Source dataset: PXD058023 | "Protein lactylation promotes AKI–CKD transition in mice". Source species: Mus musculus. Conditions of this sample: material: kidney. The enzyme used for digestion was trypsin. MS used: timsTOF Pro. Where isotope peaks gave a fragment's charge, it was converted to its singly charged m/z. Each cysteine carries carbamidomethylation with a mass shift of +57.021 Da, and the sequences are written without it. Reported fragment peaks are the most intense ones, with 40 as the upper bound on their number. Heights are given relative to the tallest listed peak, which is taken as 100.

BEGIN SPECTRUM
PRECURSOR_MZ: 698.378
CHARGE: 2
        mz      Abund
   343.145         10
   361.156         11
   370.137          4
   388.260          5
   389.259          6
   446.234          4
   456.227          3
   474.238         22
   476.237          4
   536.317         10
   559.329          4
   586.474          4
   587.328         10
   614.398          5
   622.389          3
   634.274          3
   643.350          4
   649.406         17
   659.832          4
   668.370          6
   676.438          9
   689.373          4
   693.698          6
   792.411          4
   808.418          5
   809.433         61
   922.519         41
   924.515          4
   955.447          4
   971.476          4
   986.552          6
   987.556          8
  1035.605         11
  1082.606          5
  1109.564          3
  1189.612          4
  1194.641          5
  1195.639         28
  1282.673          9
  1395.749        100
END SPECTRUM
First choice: ISCLLCIFK[hydroxyisobutyryl]R
Posterior probability: 90%
Alternatives: none in contention
Mods: hydroxyisobutyrylation on K9
Backbone bonds with an ion: 7 of 9
Source protein: Inositol 1,4,5-trisphosphate-gated calcium channel ITPR1 (Itpr1, P11881)
Precursor neutral mass: 1394.741 Da
Order not fixed by the main ion series: F8-R10
Labelled peaks: 536.317 y3, 649.406 y4, 809.433 y5, 922.519 y6, 1035.605 y7, 1195.639 y8, 1282.673 y9, 361.156 b3, 474.238 b4, 587.328 b5, 792.411 y5-NH3, 343.145 b3-H2O, 456.227 b4-H2O, 559.329 a5, 689.373 prec-H2O++, 1395.749 prec